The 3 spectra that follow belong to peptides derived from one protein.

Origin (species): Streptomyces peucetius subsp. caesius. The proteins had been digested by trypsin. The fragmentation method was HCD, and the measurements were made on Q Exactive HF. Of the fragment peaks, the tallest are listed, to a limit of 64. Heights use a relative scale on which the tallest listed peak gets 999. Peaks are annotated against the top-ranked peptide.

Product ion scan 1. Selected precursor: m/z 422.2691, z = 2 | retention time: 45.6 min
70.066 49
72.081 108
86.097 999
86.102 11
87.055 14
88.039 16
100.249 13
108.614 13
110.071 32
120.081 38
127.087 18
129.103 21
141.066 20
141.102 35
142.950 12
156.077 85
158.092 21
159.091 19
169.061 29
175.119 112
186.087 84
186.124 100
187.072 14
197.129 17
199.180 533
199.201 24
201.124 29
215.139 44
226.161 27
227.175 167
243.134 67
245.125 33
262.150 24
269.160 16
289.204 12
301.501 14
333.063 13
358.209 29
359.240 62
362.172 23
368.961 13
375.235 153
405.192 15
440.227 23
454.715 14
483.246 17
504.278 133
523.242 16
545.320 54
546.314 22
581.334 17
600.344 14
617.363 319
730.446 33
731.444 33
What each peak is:
Imm-L/I: 86.10
y1-17: 158.09
y1: 175.12
a2: 199.18
int. LS: 201.12
int. LE-28: 215.14
b2: 227.18
int. LE: 243.13
y2-17: 245.13
y2: 262.15
y3-17: 358.21
y3: 375.24
y4: 504.28
y5: 617.36
y6: 730.45
Call: LLLELSR - very high, 99%

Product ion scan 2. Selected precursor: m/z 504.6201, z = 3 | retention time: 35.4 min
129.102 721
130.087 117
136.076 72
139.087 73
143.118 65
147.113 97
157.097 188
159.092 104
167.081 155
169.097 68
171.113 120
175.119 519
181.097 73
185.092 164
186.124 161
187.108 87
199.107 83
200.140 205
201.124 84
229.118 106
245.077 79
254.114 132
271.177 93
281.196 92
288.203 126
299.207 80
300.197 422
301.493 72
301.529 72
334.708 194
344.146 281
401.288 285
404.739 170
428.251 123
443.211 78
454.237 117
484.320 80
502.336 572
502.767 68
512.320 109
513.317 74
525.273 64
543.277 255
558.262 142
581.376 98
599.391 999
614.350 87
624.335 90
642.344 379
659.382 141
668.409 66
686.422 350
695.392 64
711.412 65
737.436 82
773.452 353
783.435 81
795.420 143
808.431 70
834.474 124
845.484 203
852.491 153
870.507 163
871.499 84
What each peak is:
int. PS-28: 157.10
int. PS-18: 167.08
int. PT-28: 171.11
y1: 175.12
int. PT-18: 181.10
int. PS: 185.09
int. PT: 199.11
b2: 200.14
int. VE-28: 201.12
int. VE: 229.12
int. ED: 245.08
y2-17: 271.18
b3-18: 281.20
y2: 288.20
b3: 299.21
y5^2: 300.20
y6-18^2: 334.71
int. VED: 344.15
y3: 401.29
b4: 428.25
int. VEDV: 443.21
y4-18: 484.32
y4: 502.34
b5-18: 525.27
b5: 543.28
y5-18: 581.38
y5: 599.39
a6: 614.35
b6-18: 624.34
b6: 642.34
y6-18: 668.41
y6: 686.42
y7: 773.45
y8-18: 852.49
y8: 870.51
Call: AKVEDVPSSPTLIR - very high, 99%

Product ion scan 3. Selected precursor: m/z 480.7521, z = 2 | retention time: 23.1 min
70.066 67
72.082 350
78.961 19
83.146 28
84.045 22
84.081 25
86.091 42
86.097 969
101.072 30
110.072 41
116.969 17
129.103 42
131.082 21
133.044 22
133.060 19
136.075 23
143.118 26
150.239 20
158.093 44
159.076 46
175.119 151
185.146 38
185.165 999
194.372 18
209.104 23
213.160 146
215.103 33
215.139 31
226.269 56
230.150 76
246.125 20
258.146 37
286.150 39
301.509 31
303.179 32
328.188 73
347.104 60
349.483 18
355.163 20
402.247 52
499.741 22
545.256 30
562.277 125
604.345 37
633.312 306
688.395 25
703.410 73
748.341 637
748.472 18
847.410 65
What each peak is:
Imm-V: 72.08
Imm-Q-17: 84.05
Imm-L/I: 86.10
Imm-Q: 101.07
Imm-C(cam): 133.04
y1-17: 158.09
y1: 175.12
a2: 185.17
b2: 213.16
int. VD: 215.10
y2-17: 286.15
y2: 303.18
b3: 328.19
int. DAC[+57.0215]: 347.10
y3: 402.25
y4-17: 545.26
y4: 562.28
y5: 633.31
y6: 748.34
y7: 847.41
Call: LVDAC[+57.0215]VQR - very high, 99%

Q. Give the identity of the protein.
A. Two-component system response regulator AfsQ1 (afsQ1, A0ABY6IHY3).

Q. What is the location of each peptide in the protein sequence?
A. LLLELSR (157-163), LVDACVQR (189-196), AKVEDVPSSPTLIR (199-212).

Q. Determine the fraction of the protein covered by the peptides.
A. 29 of 225 residues; coverage 13%.